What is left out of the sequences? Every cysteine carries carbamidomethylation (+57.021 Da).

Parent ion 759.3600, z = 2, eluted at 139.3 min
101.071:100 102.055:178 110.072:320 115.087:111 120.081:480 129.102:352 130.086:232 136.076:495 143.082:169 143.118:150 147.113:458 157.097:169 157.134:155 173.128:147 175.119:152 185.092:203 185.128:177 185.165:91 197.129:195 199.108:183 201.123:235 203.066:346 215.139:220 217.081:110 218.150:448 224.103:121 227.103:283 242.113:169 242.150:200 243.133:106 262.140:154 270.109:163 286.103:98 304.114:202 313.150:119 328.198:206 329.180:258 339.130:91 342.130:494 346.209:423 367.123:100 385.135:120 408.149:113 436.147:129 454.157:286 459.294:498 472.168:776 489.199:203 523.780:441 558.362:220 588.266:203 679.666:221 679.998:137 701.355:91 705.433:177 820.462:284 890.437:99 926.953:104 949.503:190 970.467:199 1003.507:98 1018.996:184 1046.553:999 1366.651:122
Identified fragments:
| m/z | ion |
|---|---|
| 1046.553 | y_9 |
| 472.168 | b_5 |
| 459.294 | y_4 |
| 342.130 | internal PED |
| 120.081 | imm(F) |
| 147.113 | y_1 |
| 218.150 | y_2 |
| 523.780 | y_9(2+) |
| 346.209 | y_3 |
| 129.102 | y_1-H2O |
| 203.066 | internal DS |
| 454.157 | b_5-H2O |
| 820.462 | y_7 |
| 227.103 | internal PE |
| 329.180 | y_3-NH3 |
| 201.123 | y_2-NH3 |
| 130.086 | y_1-NH3 |
| 558.362 | y_5 |
| 328.198 | y_3-H2O |
| 489.199 | internal PEDF |
| 185.092 | internal SP |
| 588.266 | internal PEDFV |
| 304.114 | internal TDS |
| 242.150 | internal IQ |
| 949.503 | y_8 |
| 199.108 | internal PE-CO |
| 102.055 | imm(E) |
| 705.433 | y_6 |
| 242.113 | a_3 |
| 157.097 | internal SP-CO |
| 270.109 | b_3 |
| 385.135 | b_4 |
| 217.081 | internal TD |
| 101.071 | imm(Q) |
| 367.123 | b_4-H2O |
| 286.103 | internal TDS-H2O |
| 701.355 | internal PEDFVI |
Leading candidate: [-17.0265]-QGTDSPEDFVIQAK
How sure: 99%
Formula: C66H100N16O25; Precursor error: +0.6 ppm; Protein match: HLA class II histocompatibility antigen, DO beta chain (HLA-DOB, P13765); Measured neutral mass: 1516.705 Da; Stretches of unproven order: Q1-T3

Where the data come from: Source species: Homo sapiens. Sample conditions: material: formalin-fixed paraffin-embedded tumor tissue; clinical group: diffuse large B-cell lymphoma; mixed: patient tumor and super-SILAC cell line standard; extract: tryptic peptides, strong anion exchange fractionation. Fragmentation method: HCD.